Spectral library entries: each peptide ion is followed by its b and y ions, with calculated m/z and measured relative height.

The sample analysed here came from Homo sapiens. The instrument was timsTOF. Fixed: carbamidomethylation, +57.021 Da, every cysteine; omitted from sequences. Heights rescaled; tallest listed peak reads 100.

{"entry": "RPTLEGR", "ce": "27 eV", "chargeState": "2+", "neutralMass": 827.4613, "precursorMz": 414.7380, "peakList": {"355.209": [46, "b3"], "468.293": [27, "b4"], "474.267": [56, "y4"], "575.315": [66, "y5"], "597.336": [59, "b5"], "654.357": [45, "b6"], "672.367": [100, "y6"]}}

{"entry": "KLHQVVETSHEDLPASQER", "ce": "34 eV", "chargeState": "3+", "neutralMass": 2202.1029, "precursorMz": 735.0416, "peakList": {"379.245": [100, "b3"], "507.304": [28, "b4"], "644.836": [69, "b11^2"], "687.342": [52, "y6"], "702.349": [72, "b12^2"], "758.891": [64, "b13^2"], "799.376": [40, "y14^2"], "800.426": [48, "y7"], "834.483": [63, "b7"], "848.910": [49, "y15^2"], "915.453": [42, "y8"], "981.469": [50, "y17^2"], "1044.496": [49, "y9"]}}

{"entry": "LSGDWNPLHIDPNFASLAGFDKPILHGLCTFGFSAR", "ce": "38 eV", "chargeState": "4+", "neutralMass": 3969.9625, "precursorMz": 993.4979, "peakList": {"537.278": [49, "y5"], "673.294": [93, "b6"], "945.425": [100, "y8"], "974.981": [64, "b18^2"], "1012.015": [91, "y18^2"], "1020.490": [41, "b9"], "1147.591": [99, "y21^2"]}}

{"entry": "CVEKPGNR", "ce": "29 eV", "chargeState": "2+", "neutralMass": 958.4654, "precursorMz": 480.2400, "peakList": {"260.106": [47, "b2"], "346.183": [45, "y3"], "443.236": [100, "y4"], "571.331": [47, "y5"], "700.374": [56, "y6"], "799.442": [25, "y7"]}}

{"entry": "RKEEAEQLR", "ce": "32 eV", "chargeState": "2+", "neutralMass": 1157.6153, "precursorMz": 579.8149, "peakList": {"414.246": [86, "b3"], "416.262": [45, "y3"], "545.304": [100, "y4"], "614.326": [90, "b5"], "616.341": [49, "y5"], "743.368": [98, "b6"], "745.384": [55, "y6"], "871.427": [71, "b7"], "874.427": [70, "y7"], "984.511": [68, "b8"], "1002.521": [58, "y8"]}}